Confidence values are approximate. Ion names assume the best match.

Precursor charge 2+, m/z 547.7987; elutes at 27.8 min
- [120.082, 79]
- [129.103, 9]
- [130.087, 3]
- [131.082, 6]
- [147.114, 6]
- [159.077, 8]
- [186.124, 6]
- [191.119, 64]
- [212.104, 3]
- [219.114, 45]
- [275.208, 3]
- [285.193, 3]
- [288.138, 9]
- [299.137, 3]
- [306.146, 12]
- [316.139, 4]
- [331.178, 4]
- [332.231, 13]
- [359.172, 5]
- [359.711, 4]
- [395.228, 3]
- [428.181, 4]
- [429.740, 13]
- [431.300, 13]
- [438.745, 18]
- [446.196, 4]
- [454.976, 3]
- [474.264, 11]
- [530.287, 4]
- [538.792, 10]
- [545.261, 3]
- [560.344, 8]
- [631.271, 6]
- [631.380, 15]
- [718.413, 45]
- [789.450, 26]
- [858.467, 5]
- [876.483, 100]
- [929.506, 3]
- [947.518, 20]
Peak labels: 120.08: immonium F; 129.10: y1-H2O; 130.09: y1-NH3; 131.08: int AS-CO; 147.11: y1; 159.08: int AS; 186.12: int GK; 191.12: a2; 219.11: b2; 275.21: y2; 285.19: int VGK; 288.14: b3-H2O; 306.15: b3; 332.23: y3; 359.17: b4-H2O; 359.71: y7(2+); 395.23: y8(2+); 429.74: y9-H2O(2+); 431.30: y4; 438.75: y9(2+); 474.26: y10(2+); 538.79: prec-H2O(2+); 560.34: y5; 631.38: y6; 718.41: y7; 789.45: y8; 858.47: y9-H2O; 876.48: y9; 929.51: y10-H2O; 947.52: y10
What it could be:
  FASASAEVGKK [0.99]
Modifications: none | Chemical formula: C48H79N13O16 | Protein's organism: Homo sapiens

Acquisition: The sample material stems from Homo sapiens. Method used for fragmentation: HCD.